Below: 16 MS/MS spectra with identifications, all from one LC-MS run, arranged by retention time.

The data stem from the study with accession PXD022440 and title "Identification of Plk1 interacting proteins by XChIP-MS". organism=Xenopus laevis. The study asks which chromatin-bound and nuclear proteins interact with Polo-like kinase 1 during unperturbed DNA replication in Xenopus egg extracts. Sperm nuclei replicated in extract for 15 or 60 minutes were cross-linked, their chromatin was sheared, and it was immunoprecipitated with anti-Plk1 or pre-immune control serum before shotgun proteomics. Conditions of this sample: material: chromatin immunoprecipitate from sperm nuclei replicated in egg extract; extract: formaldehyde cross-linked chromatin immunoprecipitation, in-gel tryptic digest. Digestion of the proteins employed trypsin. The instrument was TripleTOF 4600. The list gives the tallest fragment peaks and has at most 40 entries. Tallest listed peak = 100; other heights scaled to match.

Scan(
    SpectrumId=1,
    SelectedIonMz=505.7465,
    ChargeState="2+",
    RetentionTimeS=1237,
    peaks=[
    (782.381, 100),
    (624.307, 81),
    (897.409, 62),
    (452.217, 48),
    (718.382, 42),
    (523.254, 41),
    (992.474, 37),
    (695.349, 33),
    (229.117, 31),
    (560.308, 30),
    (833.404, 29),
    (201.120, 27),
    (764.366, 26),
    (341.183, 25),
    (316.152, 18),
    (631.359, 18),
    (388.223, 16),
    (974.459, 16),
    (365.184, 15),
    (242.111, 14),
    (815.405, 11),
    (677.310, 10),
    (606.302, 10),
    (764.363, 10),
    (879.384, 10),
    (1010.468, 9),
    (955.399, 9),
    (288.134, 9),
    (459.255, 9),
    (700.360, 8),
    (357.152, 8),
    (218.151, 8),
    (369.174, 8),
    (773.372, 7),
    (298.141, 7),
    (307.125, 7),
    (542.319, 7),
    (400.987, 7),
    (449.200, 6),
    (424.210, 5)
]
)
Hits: {"LDSATASM[+15.9949]AK": "99%"}
Monoisotopic mass: 1009.4750 Da
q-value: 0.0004
Measured neutral mass: 1009.478 Da
Interpreted peaks:
| m/z | ion |
|---|---|
| 218.151 | y(2) |
| 365.184 | y(3) |
| 452.217 | y(4) |
| 523.254 | y(5) |
| 624.307 | y(6) |
| 695.349 | y(7) |
| 782.381 | y(8) |
| 897.409 | y(9) |
| 449.200 | y(9) 2+ |
| 229.117 | b(2) |
| 316.152 | b(3) |
| 388.223 | y(4)-CH4SO |
| 560.308 | y(6)-CH4SO |
| 606.302 | y(6)-H2O |
| 718.382 | y(8)-CH4SO |
| 764.363 | y(8)-H2O |
| 833.404 | y(9)-CH4SO |
| 879.384 | y(9)-H2O |
| 298.141 | b(3)-H2O |
| 369.174 | b(4)-H2O |
| 201.120 | a(2) |

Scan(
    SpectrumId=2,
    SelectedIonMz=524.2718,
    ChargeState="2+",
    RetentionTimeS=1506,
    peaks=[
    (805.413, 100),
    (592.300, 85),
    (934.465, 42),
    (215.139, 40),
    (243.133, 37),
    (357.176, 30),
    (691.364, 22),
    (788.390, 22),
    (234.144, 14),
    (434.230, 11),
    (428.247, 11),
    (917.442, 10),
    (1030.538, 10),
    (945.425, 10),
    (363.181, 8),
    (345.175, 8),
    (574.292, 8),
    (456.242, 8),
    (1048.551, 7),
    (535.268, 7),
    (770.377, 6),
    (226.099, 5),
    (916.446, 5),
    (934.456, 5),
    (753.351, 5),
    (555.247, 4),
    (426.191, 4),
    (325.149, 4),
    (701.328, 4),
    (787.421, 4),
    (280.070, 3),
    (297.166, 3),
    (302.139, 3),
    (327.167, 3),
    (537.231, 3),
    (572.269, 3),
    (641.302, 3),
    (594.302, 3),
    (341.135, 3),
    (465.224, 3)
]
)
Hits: {"IENVGTAESK": "99%"}
Monoisotopic mass: 1046.5244 Da
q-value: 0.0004
Measured neutral mass: 1046.529 Da
Interpreted peaks:
| m/z | ion |
|---|---|
| 234.144 | y(2) |
| 363.181 | y(3) |
| 434.230 | y(4) |
| 535.268 | y(5) |
| 592.300 | y(6) |
| 691.364 | y(7) |
| 805.413 | y(8) |
| 934.456 | y(9) |
| 243.133 | b(2) |
| 357.176 | b(3) |
| 456.242 | b(4) |
| 345.175 | y(3)-H2O |
| 574.292 | y(6)-H2O |
| 788.390 | y(8)-NH3 |
| 916.446 | y(9)-H2O |
| 215.139 | a(2) |
| 428.247 | a(4) |

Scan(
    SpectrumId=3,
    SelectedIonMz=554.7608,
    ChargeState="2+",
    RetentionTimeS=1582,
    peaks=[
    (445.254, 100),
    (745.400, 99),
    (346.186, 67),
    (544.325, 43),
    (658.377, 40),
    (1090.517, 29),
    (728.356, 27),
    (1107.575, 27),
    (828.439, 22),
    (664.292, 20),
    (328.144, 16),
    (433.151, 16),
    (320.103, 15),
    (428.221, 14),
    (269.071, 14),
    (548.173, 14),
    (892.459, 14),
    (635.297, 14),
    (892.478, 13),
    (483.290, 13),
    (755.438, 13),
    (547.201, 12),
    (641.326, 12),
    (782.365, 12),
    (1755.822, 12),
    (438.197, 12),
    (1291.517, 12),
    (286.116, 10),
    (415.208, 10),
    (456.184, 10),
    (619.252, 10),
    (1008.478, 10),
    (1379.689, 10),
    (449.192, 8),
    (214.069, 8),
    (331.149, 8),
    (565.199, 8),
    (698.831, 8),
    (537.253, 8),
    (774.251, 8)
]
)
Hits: {"DTM[+15.9949]SNVVGNR": "90%"}
Monoisotopic mass: 1107.4979 Da
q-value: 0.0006
Measured neutral mass: 1107.507 Da
Interpreted peaks:
| m/z | ion |
|---|---|
| 346.186 | y(3) |
| 445.254 | y(4) |
| 544.325 | y(5) |
| 745.400 | y(7) |
| 565.199 | b(5) |
| 828.439 | y(8)-CH4SO |
| 548.173 | b(5)-NH3 |

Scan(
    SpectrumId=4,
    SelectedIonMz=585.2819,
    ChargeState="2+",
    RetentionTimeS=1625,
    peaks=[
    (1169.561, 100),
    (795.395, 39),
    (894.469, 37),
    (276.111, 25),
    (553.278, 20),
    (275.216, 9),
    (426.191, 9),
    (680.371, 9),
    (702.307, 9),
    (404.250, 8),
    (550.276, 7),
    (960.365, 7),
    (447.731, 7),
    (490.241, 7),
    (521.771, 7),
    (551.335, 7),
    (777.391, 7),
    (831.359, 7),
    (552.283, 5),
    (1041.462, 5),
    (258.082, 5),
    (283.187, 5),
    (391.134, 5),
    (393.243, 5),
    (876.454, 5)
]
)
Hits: {"AGM[+15.9949]VDEFEKK": "90%"}
Monoisotopic mass: 1168.5434 Da
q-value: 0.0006
Measured neutral mass: 1168.549 Da
Interpreted peaks:
| m/z | ion |
|---|---|
| 404.250 | y(3) |
| 680.371 | y(5) |
| 795.395 | y(6) |
| 894.469 | y(7) |
| 447.731 | y(7) 2+ |
| 777.391 | y(6)-H2O |
| 876.454 | y(7)-H2O |
| 831.359 | b(8)-CH4SO |
| 1169.561 | parent |

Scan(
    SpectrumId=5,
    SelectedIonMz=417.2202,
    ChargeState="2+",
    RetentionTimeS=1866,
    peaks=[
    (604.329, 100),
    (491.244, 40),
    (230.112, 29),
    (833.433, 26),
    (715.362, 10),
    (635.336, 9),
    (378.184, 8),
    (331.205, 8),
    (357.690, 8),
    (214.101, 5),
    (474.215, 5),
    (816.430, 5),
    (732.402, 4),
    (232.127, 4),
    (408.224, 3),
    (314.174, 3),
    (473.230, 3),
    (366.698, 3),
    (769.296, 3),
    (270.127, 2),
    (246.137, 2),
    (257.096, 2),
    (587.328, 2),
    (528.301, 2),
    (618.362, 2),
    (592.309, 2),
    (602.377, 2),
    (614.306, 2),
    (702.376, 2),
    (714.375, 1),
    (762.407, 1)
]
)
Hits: {"TQIC[+57.0215]VGR": "98%"}
Monoisotopic mass: 832.4225 Da
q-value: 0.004
Measured neutral mass: 832.426 Da
Interpreted peaks:
| m/z | ion |
|---|---|
| 491.244 | y(4) |
| 604.329 | y(5) |
| 366.698 | y(6) 2+ |
| 230.112 | b(2) |
| 473.230 | y(4)-H2O |
| 474.215 | y(4)-NH3 |
| 715.362 | y(6)-NH3 |
| 833.433 | parent |

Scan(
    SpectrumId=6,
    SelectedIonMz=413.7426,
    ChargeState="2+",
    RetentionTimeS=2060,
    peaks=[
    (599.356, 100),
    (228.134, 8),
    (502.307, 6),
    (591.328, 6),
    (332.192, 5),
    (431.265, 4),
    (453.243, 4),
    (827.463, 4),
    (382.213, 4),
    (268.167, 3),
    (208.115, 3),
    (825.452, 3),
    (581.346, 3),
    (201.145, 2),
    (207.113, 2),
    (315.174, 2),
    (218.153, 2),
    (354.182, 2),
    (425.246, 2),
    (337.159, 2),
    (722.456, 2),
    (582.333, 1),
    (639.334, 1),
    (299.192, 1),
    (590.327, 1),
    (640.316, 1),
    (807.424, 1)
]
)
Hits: {"NIPAVNAK": "99%"}
Monoisotopic mass: 825.4709 Da
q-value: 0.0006
Measured neutral mass: 825.471 Da
Interpreted peaks:
| m/z | ion |
|---|---|
| 218.153 | y(2) |
| 332.192 | y(3) |
| 431.265 | y(4) |
| 502.307 | y(5) |
| 599.356 | y(6) |
| 228.134 | b(2) |
| 315.174 | y(3)-NH3 |
| 582.333 | y(6)-NH3 |
| 591.328 | b(6)-H2O |
| 268.167 | internal PAV |
| 382.213 | internal PAVN |

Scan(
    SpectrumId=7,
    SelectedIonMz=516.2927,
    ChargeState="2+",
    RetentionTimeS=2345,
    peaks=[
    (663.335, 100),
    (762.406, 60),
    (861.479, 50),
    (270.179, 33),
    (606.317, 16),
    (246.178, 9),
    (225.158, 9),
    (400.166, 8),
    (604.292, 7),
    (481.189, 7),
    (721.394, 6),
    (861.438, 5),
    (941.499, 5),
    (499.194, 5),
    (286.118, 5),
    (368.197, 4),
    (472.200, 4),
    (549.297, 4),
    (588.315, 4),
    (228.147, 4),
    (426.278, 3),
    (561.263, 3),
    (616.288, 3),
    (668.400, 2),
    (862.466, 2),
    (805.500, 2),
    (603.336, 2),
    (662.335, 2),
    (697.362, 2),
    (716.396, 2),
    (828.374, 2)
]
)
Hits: {"AVVVGGSTDVK": "99%"}
Monoisotopic mass: 1030.5659 Da
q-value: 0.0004
Measured neutral mass: 1030.571 Da
Interpreted peaks:
| m/z | ion |
|---|---|
| 246.178 | y(2) |
| 549.297 | y(5) |
| 606.317 | y(6) |
| 663.335 | y(7) |
| 762.406 | y(8) |
| 861.479 | y(9) |
| 270.179 | b(3) |
| 426.278 | b(5) |
| 588.315 | y(6)-H2O |

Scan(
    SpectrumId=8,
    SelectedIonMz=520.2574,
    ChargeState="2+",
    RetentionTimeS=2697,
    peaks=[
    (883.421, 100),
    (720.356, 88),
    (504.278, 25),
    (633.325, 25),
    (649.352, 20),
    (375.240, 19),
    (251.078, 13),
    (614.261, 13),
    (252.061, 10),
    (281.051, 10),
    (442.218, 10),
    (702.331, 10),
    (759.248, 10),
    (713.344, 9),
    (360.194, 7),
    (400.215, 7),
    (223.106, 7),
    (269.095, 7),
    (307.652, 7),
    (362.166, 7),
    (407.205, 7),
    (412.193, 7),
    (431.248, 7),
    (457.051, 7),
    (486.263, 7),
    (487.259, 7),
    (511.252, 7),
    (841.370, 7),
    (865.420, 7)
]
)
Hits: {"GVYSEESLR": "99%"}
Monoisotopic mass: 1038.4982 Da
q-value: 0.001
Measured neutral mass: 1038.500 Da
Interpreted peaks:
| m/z | ion |
|---|---|
| 375.240 | y(3) |
| 504.278 | y(4) |
| 633.325 | y(5) |
| 720.356 | y(6) |
| 883.421 | y(7) |
| 442.218 | y(7) 2+ |
| 486.263 | y(4)-H2O |
| 487.259 | y(4)-NH3 |
| 702.331 | y(6)-H2O |
| 865.420 | y(7)-H2O |
| 511.252 | parent-H2O 2+ |

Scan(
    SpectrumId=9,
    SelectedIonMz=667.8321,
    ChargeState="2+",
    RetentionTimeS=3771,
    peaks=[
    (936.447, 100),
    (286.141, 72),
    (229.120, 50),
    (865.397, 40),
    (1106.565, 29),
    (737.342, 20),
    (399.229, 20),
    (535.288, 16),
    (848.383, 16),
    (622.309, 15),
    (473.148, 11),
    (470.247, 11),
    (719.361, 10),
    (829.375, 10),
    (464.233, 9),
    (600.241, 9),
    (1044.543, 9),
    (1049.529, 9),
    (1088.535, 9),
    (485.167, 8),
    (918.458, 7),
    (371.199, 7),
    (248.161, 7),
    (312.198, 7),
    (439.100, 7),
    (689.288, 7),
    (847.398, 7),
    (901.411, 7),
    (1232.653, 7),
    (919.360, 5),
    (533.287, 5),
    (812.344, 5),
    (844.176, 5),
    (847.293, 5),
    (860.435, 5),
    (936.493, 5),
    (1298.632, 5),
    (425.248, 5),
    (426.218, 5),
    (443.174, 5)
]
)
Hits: {"DLGLAQDSATDTK": "99%"}
Monoisotopic mass: 1333.6361 Da
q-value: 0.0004
Measured neutral mass: 1333.650 Da
Interpreted peaks:
| m/z | ion |
|---|---|
| 248.161 | y(2) |
| 464.233 | y(4) |
| 622.309 | y(6) |
| 737.342 | y(7) |
| 865.397 | y(8) |
| 936.447 | y(9) |
| 1049.529 | y(10) |
| 229.120 | b(2) |
| 286.141 | b(3) |
| 399.229 | b(4) |
| 847.398 | y(8)-H2O |
| 848.383 | y(8)-NH3 |
| 1088.535 | y(11)-H2O |

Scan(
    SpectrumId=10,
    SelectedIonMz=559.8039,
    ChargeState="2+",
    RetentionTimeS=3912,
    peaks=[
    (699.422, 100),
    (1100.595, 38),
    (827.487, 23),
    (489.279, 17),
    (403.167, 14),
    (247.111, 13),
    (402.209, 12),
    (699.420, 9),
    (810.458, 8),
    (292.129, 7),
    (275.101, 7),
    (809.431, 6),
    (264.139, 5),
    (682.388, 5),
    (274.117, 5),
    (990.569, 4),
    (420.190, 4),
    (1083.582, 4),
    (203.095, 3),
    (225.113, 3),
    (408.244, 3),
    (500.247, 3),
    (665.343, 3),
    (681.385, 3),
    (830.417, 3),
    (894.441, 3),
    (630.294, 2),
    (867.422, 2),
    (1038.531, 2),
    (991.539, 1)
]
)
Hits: {"QYQPLSLNR": "90%"}
Monoisotopic mass: 1117.5880 Da
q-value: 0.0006
Measured neutral mass: 1117.593 Da
Interpreted peaks:
| m/z | ion |
|---|---|
| 489.279 | y(4) |
| 699.420 | y(6) |
| 827.487 | y(7) |
| 292.129 | b(2) |
| 420.190 | b(3) |
| 682.388 | y(6)-NH3 |
| 810.458 | y(7)-NH3 |
| 274.117 | b(2)-H2O |
| 275.101 | b(2)-NH3 |
| 403.167 | b(3)-NH3 |
| 264.139 | a(2) |

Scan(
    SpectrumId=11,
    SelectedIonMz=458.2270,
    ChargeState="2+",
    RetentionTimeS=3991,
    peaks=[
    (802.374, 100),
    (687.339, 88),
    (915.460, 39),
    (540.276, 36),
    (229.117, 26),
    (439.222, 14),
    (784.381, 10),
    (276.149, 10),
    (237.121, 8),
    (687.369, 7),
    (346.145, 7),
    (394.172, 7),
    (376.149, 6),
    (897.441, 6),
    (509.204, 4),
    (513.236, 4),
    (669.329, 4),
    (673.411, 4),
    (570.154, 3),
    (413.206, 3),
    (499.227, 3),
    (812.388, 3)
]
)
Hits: {"LDFTYEK": "99%"}
Monoisotopic mass: 914.4385 Da
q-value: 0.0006
Measured neutral mass: 914.439 Da
Interpreted peaks:
| m/z | ion |
|---|---|
| 439.222 | y(3) |
| 540.276 | y(4) |
| 687.339 | y(5) |
| 802.374 | y(6) |
| 229.117 | b(2) |
| 669.329 | y(5)-H2O |
| 915.460 | parent |

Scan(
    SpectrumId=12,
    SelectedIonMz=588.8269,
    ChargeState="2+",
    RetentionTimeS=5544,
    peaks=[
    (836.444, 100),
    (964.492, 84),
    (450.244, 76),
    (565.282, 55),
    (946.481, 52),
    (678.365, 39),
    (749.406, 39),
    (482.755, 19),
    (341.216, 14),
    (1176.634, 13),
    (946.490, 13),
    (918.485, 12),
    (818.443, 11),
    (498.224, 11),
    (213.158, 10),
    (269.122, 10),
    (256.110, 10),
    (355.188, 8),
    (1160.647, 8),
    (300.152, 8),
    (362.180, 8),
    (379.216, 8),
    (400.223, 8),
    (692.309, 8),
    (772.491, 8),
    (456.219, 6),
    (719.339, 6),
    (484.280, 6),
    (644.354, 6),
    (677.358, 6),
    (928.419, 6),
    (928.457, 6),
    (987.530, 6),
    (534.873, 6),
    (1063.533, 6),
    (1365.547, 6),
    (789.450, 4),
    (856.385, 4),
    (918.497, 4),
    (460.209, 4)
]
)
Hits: {"LVQSALDAFGR": "99%"}
Monoisotopic mass: 1175.6299 Da
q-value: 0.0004
Measured neutral mass: 1175.639 Da
Interpreted peaks:
| m/z | ion |
|---|---|
| 379.216 | y(3) |
| 450.244 | y(4) |
| 565.282 | y(5) |
| 678.365 | y(6) |
| 749.406 | y(7) |
| 836.444 | y(8) |
| 964.492 | y(9) |
| 482.755 | y(9) 2+ |
| 1063.533 | y(10) |
| 213.158 | b(2) |
| 341.216 | b(3) |
| 362.180 | y(3)-NH3 |
| 946.481 | y(9)-H2O |
| 400.223 | internal QSAL |

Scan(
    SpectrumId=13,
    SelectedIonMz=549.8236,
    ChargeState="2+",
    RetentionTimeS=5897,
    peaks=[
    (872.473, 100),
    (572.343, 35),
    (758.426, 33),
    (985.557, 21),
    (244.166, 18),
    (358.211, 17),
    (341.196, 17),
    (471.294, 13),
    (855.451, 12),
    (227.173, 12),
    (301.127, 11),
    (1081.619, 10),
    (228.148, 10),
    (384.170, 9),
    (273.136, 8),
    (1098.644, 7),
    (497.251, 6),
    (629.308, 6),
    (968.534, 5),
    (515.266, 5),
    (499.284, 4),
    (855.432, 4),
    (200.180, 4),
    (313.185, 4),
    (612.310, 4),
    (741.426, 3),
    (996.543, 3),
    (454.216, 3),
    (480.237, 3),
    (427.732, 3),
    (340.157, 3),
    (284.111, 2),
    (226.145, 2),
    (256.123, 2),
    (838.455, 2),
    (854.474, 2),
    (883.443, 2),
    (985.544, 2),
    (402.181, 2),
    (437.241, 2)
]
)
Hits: {"ILNWTLNPK": "99%"}
Monoisotopic mass: 1097.6233 Da
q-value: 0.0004
Measured neutral mass: 1097.633 Da
Interpreted peaks:
| m/z | ion |
|---|---|
| 244.166 | y(2) |
| 358.211 | y(3) |
| 471.294 | y(4) |
| 572.343 | y(5) |
| 758.426 | y(6) |
| 872.473 | y(7) |
| 985.544 | y(8) |
| 227.173 | b(2) |
| 741.426 | b(6) |
| 855.432 | y(7)-NH3 |
| 427.732 | y(7)-H2O 2+ |
| 968.534 | y(8)-NH3 |
| 838.455 | b(7)-NH3 |
| 384.170 | internal NWT-H2O |
| 402.181 | internal NWT |
| 515.266 | internal LNWT |

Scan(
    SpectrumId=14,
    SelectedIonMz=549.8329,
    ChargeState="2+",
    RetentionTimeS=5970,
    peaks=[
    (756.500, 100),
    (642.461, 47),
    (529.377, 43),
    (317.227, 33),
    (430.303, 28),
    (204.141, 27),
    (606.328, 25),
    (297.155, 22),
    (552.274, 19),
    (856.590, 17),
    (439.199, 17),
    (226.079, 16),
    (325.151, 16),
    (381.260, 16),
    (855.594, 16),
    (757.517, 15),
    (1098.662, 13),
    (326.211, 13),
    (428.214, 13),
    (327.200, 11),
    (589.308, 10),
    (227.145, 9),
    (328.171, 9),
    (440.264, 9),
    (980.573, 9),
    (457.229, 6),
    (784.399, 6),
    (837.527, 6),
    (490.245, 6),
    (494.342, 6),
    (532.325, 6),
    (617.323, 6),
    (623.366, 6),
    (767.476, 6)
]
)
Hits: {"ENVNLVLLGK": "90%"}
Monoisotopic mass: 1097.6445 Da
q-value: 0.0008
Measured neutral mass: 1097.651 Da
Interpreted peaks:
| m/z | ion |
|---|---|
| 430.303 | y(4) |
| 529.377 | y(5) |
| 642.461 | y(6) |
| 756.500 | y(7) |
| 226.079 | b(2)-H2O |
| 325.151 | b(3)-H2O |
| 439.199 | b(4)-H2O |
| 552.274 | b(5)-H2O |
| 327.200 | internal VNL |

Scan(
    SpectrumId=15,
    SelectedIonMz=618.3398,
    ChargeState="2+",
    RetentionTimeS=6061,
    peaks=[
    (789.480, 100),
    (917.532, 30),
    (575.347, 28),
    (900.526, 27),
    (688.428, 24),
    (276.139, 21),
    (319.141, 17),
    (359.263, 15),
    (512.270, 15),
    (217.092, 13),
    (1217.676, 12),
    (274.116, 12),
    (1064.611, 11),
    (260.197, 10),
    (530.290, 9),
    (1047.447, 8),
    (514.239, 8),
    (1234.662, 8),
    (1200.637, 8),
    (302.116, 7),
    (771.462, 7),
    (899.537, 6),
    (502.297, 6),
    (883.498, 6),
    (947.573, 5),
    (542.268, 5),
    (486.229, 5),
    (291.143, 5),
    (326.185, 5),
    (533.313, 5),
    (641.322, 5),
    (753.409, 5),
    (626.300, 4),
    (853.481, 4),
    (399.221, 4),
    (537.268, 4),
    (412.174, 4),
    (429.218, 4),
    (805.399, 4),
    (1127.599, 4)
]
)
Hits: {"GNFQTLTDVIK": "99%"}
Monoisotopic mass: 1234.6558 Da
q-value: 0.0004
Measured neutral mass: 1234.665 Da
Interpreted peaks:
| m/z | ion |
|---|---|
| 260.197 | y(2) |
| 359.263 | y(3) |
| 575.347 | y(5) |
| 688.428 | y(6) |
| 789.480 | y(7) |
| 917.532 | y(8) |
| 1064.611 | y(9) |
| 319.141 | b(3) |
| 771.462 | y(7)-H2O |
| 899.537 | y(8)-H2O |
| 900.526 | y(8)-NH3 |
| 302.116 | b(3)-NH3 |
| 291.143 | a(3) |

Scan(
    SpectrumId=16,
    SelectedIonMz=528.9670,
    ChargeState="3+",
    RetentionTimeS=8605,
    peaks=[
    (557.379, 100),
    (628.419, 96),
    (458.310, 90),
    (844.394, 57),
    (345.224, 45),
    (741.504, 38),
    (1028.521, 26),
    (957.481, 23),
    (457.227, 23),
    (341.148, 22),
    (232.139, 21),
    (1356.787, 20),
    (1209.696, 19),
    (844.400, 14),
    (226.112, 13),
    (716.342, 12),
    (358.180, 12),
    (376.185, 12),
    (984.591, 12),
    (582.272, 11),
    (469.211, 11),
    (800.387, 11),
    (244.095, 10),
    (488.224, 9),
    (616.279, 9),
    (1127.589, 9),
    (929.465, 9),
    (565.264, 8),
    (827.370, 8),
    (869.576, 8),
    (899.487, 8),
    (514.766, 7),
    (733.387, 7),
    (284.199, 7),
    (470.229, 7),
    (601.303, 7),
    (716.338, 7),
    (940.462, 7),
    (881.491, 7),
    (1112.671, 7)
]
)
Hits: {"VEFPQDQLAVLIGR": "99%"}
Monoisotopic mass: 1583.8671 Da
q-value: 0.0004
Measured neutral mass: 1583.879 Da
Interpreted peaks:
| m/z | ion |
|---|---|
| 232.139 | y(2) |
| 345.224 | y(3) |
| 458.310 | y(4) |
| 557.379 | y(5) |
| 628.419 | y(6) |
| 741.504 | y(7) |
| 869.576 | y(8) |
| 984.591 | y(9) |
| 1112.671 | y(10) |
| 1209.696 | y(11) |
| 1356.787 | y(12) |
| 376.185 | b(3) |
| 601.303 | b(5) |
| 716.338 | b(6) |
| 844.394 | b(7) |
| 957.481 | b(8) |
| 1028.521 | b(9) |
| 1127.589 | b(10) |
| 358.180 | b(3)-H2O |
| 827.370 | b(7)-NH3 |
| 940.462 | b(8)-NH3 |
| 244.095 | internal QD |
| 284.199 | internal LAV |
| 341.148 | internal PQD |
| 469.211 | internal PQDQ |